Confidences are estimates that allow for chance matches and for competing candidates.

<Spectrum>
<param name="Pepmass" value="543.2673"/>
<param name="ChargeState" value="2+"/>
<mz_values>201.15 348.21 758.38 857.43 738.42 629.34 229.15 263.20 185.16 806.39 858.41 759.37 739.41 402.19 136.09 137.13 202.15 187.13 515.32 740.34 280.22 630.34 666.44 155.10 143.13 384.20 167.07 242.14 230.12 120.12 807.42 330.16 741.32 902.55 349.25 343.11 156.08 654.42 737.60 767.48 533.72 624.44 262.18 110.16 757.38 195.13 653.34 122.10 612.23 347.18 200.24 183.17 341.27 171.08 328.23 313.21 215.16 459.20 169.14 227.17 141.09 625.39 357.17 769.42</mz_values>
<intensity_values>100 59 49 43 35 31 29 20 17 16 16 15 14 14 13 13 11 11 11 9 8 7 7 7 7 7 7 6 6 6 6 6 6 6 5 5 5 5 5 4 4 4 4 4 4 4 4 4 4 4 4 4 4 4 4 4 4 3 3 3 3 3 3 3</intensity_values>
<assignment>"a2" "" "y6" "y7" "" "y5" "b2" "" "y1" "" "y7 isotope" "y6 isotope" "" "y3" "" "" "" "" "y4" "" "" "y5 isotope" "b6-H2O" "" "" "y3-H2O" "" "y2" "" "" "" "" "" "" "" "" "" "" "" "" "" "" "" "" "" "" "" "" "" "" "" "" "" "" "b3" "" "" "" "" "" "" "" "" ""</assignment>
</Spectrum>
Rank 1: DIVENIC(cam)GR(+10) [confident, 99%]
Elemental formula: C37[13C]6H74N10[15N]4O16S
Calculated mass: 1084.5211 Da
Precursor mass error: -0.9 ppm
Share of listed intensity explained: 48%
Bond coverage: 7 of 8
Taxon: Homo sapiens
Precursor neutral mass: 1084.520 Da
Residues the ladder does not order: D1-I2

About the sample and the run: The origin of the sample is Homo sapiens. Acquisition was done on Orbitrap Fusion. Fragments were measured at unit resolution, so match them within 0.5 m/z.